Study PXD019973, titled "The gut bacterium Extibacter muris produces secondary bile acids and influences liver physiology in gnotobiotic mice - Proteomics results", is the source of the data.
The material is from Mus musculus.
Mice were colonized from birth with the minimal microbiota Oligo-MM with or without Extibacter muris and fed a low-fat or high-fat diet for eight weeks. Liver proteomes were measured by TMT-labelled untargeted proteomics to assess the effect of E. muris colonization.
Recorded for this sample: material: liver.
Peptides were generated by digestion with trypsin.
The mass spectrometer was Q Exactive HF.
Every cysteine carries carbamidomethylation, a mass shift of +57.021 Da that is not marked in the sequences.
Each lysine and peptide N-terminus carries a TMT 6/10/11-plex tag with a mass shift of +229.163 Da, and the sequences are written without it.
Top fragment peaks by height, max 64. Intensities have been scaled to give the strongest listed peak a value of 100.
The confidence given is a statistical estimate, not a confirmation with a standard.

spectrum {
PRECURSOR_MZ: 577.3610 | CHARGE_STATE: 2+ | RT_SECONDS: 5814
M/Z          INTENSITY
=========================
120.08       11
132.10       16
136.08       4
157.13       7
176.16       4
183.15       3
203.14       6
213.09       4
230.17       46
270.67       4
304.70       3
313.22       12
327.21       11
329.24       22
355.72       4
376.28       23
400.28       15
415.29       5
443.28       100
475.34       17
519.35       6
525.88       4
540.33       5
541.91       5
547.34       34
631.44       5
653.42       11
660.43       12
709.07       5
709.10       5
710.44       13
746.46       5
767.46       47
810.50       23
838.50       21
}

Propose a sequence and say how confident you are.
VNPLGGAIAL
ID confidence: confident

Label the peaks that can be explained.
132.10: y1 | 203.14: y2 | 230.17: cleaved tag | 329.24: b1 | 415.29: a2 | 443.28: b2 | 540.33: b3 | 653.42: b4 | 710.44: b5 | 767.46: b6 | 810.50: a7 | 838.50: b7

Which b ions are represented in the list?
b1, b2, b3, b4, b5, b6 and b7.

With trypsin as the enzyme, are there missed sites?
No missed cleavages.

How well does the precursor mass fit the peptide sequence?
The calculated value is m/z 577.3608, and the resulting error is +0.4 ppm.